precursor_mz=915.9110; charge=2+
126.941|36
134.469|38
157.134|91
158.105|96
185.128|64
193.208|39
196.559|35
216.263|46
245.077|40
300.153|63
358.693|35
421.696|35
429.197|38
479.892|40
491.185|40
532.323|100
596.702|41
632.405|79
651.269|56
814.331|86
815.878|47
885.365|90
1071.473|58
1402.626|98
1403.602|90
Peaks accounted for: 651.269 -> y5, 814.331 -> y6, 885.365 -> y7, 1071.473 -> y9, 1402.626 -> y12, 185.128 -> b2, 300.153 -> b3, 429.197 -> b4, 157.134 -> a2, 245.077 -> internal DE
Peptide: AIDEPSFSVAYANMC[Carbamidomethyl]R, probability 90%
Calculated mass: 1829.8077 Da
Precursor error: -0.1 ppm
Intensity explained: 46%
Bonds covered: 7 of 15
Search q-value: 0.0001
Protein's organism: Homo sapiens
Measured neutral mass: 1829.807 Da

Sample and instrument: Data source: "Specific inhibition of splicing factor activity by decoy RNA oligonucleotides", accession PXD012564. Material from Homo sapiens was analysed. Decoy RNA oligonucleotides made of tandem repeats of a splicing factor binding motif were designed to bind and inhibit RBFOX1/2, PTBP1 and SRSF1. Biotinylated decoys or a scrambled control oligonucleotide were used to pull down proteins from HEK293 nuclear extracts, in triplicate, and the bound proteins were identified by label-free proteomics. Experimental condition: strain: HEK293; material: nuclear extract; extract: biotinylated RNA oligonucleotide pull-down. The protein sample was treated with trypsin for digestion. Tandem mass spectra were obtained on Q Exactive. Note that fragments of known charge are reported as if singly charged.